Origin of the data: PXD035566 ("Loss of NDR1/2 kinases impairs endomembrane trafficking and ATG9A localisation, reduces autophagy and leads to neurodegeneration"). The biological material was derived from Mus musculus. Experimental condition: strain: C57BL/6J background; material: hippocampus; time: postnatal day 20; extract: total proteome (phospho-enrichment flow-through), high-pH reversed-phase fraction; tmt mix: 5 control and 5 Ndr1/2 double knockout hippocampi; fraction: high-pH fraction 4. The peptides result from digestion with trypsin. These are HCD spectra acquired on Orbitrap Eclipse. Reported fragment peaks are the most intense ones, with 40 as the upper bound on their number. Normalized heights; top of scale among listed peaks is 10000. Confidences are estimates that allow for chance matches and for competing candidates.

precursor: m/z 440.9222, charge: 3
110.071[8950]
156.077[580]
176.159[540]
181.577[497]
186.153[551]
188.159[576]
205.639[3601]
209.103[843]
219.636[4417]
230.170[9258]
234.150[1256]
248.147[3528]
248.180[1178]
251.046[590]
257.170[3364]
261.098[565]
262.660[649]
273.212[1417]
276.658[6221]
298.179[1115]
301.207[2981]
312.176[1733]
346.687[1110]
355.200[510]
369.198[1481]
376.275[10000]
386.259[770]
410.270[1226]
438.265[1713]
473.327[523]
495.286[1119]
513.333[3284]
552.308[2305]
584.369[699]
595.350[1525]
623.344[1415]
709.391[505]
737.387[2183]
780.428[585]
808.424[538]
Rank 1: [TMT6plex]-AHGGANAHK[TMT6plex] (0.99)
Error: -1.2 ppm
Share of listed intensity explained: 83%
Cleavages seen: 8 of 8
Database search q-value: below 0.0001
Protein: Intraflagellar transport protein 172 homolog (Ift172, Q6VH22)
Protein positions: 1080-1088
Species: Mus musculus
Precursor neutral mass: 1319.745 Da
Order taken from the database: none
Fragment ions:
* 110.07 = imm(H)
* 209.10 = internal AH
* 219.64 = b2++
* 230.17 = tag ion
* 248.15 = b3++
* 257.17 = y2++
* 273.21 = a1
* 276.66 = b4++
* 301.21 = b1
* 312.18 = b5++
* 369.20 = b6++
* 376.28 = y1
* 410.27 = a2
* 438.27 = b2
* 495.29 = b3
* 513.33 = y2
* 552.31 = b4
* 584.37 = y3
* 595.35 = a5
* 623.34 = b5
* 709.39 = a6
* 737.39 = b6
* 780.43 = a7
* 808.42 = b7